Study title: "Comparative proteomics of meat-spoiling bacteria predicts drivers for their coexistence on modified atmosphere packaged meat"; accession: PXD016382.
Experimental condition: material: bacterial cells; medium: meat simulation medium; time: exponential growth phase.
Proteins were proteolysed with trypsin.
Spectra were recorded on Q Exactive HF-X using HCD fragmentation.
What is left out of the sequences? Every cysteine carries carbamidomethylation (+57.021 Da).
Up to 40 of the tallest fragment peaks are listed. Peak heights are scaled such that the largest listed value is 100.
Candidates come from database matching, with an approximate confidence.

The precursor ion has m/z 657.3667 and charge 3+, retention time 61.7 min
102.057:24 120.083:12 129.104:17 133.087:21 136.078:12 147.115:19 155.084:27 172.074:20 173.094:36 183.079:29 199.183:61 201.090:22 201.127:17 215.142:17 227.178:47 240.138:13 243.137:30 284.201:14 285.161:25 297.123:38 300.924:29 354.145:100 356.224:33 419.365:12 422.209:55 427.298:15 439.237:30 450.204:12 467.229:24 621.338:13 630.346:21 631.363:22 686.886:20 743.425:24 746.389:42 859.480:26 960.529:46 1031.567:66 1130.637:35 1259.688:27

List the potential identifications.
1. EANGILIEVATLDTHFVK, probability 0.99

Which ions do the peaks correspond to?
a1: 102.057
F immonium: 120.083
y1-18: 129.104
y1: 147.115
internal-NG: 172.074
a2: 173.094
b2-18: 183.079
internal-IL-28: 199.183
b2: 201.090
internal-TL: 215.142
internal-IL: 227.178
internal-IE: 243.137
internal-GIL: 284.201
internal-NGI: 285.161
b3-18: 297.123
b4-18: 354.145
internal-LIE: 356.224
b5-18: 467.229
y11-18(2+): 621.338
y11(2+): 630.346
y5: 631.363
y12(2+): 686.886
y13(2+): 743.425
y6: 746.389
y7: 859.480
y8: 960.529
y9: 1031.567
y10: 1130.637
y11: 1259.688

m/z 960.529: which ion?
Peak m/z 960.529 -> y8: the last 8 residues (TLDTHFVK), charge 1+.

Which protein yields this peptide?
VOC family protein (RAK27_09740, A0AAW9JZM9, Carnobacterium maltaromaticum), residues 267 to 284.

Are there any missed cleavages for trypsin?
Missed sites: 0.